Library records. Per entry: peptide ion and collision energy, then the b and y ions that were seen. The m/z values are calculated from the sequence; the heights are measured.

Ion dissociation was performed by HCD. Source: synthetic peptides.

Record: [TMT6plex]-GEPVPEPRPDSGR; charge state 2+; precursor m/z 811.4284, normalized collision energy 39
175.119=17 <y1>
287.192=18 <b1>
319.172=100 <y3>
392.707=5 <y7 2+>
416.234=82 <b2>
505.754=6 <y9 2+>
513.287=35 <b3>
531.252=13 <y5>
546.306=10 <b8 2+>
594.832=7 <b9 2+>
603.815=11 <y11 2+>
612.355=53 <b4>
652.346=46 <b10 2+>
724.373=27 <b12 2+>
784.406=24 <y7>
838.451=56 <b6>
1091.605=6 <b8>
1206.623=12 <y11>
1303.684=36 <b10>

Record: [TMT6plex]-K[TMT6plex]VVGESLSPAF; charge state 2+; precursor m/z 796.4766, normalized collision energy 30
166.086=2 <y1>
237.123=7 <y2>
334.176=55 <y3>
421.208=14 <y4>
486.318=11 <b5 2+>
529.834=22 <b6 2+>
586.376=36 <b7 2+>
587.428=6 <b1>
629.892=100 <b8 2+>
678.419=7 <b9 2+>
686.497=5 <b2>
713.937=33 <b10 2+>
785.565=6 <b3>
842.586=1 <b4>
971.629=6 <b5>
1058.661=8 <b6>
1171.745=14 <b7>
1258.777=31 <b8>

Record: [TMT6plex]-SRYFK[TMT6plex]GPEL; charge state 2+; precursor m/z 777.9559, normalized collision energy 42
317.202=51 <b1>
358.197=30 <y3>
415.219=7 <y4>
473.303=84 <b2>
570.850=44 <b5 2+>
599.361=26 <b6 2+>
619.858=11 <y8 2+>
636.367=14 <b3>
647.887=11 <b7 2+>
712.409=83 <b8 2+>
772.477=52 <y5>
783.435=100 <b4>
919.545=21 <y6>
1082.608=23 <y7>
1238.709=33 <y8>

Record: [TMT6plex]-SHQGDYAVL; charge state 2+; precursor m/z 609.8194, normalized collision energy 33
132.102=1 <y1>
231.170=6 <y2>
320.174=3 <b4 2+>
377.688=57 <b5 2+>
454.261=8 <b2>
459.219=91 <b6 2+>
494.738=100 <b7 2+>
544.272=6 <b8 2+>
582.320=7 <b3>
639.341=1 <b4>
754.368=8 <b5>
917.431=4 <b6>
988.469=10 <b7>

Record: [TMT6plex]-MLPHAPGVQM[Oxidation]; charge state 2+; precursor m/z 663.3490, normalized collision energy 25
294.112=24 <y2>
361.211=9 <b1>
390.225=9 <b5 2+>
393.180=2 <y3>
438.752=2 <b6 2+>
450.202=1 <y4>
467.263=5 <b7 2+>
474.295=30 <b2>
483.247=16 <y9 2+>
516.797=14 <b8 2+>
547.254=100 <y5>
571.348=1 <b3>
580.826=21 <b9 2+>
618.292=20 <y6>
708.406=36 <b4>
779.444=63 <b5>
852.403=2 <y8>
933.518=1 <b7>
1032.586=5 <b8>

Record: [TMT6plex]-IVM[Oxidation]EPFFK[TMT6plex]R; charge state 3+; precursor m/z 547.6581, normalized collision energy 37
175.119=21 <y1>
266.692=1 <y2 2+>
340.226=3 <y3 2+>
343.254=20 <b1>
442.323=19 <b2>
462.287=100 <y5 2+>
589.358=7 <b3>
649.860=4 <y8 2+>
679.445=2 <y3>
718.401=12 <b4>
733.928=3 <b8 2+>
826.514=3 <y4>
923.566=12 <y5>
962.522=2 <b6>
1052.609=2 <y6>

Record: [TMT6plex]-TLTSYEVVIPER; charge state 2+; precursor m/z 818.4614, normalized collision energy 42
175.119=100 <y1>
304.162=4 <y2>
331.218=67 <b1>
401.214=64 <y3>
444.302=37 <b2>
514.298=19 <y4>
545.350=27 <b3>
613.367=11 <y5>
632.382=37 <b4>
712.435=22 <y6>
795.445=27 <b5>
841.478=7 <y7>
924.488=91 <b6>
1004.541=8 <y8>
1023.556=41 <b7>
1091.573=9 <y9>
1122.624=13 <b8>
1192.621=10 <y10>
1235.708=2 <b9>
1305.705=8 <y11>

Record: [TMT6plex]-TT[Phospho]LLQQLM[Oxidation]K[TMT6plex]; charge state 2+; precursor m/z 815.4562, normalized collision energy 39
331.218=66 <b1>
376.276=100 <y1>
512.232=24 <b2>
523.311=18 <y2>
625.316=11 <b3>
636.395=11 <y3>
738.400=21 <b4>
764.454=12 <y4>
866.459=12 <b5>
892.512=10 <y5>
994.517=10 <b6>
1005.596=7 <y6>
1107.601=4 <b7>
1118.681=8 <y7>

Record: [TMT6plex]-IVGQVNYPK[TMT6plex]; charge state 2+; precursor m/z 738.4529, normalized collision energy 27
343.254=68 <b1>
376.276=6 <y1>
442.323=44 <b2>
473.328=100 <y2>
499.344=15 <b3>
567.329=5 <y8 2+>
627.403=25 <b4>
636.392=20 <y3>
726.471=38 <b5>
750.435=36 <y4>
840.514=23 <b6>
849.503=21 <y5>
977.562=8 <y6>
1003.577=46 <b7>
1034.583=37 <y7>
1133.652=38 <y8>

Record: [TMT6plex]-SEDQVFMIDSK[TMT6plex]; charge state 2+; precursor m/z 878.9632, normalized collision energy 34
317.202=12 <b1>
376.276=15 <y1>
446.245=16 <b2>
463.308=100 <y2>
561.272=82 <b3>
578.335=26 <y3>
689.330=41 <b4>
691.419=14 <y4>
788.399=34 <b5>
822.459=17 <y5>
935.467=25 <b6>
969.528=22 <y6>
1066.508=16 <b7>
1068.596=7 <y7>
1179.592=10 <b8>
1196.655=9 <y8>
1294.619=16 <b9>
1311.682=2 <y9>
1381.651=1 <b10>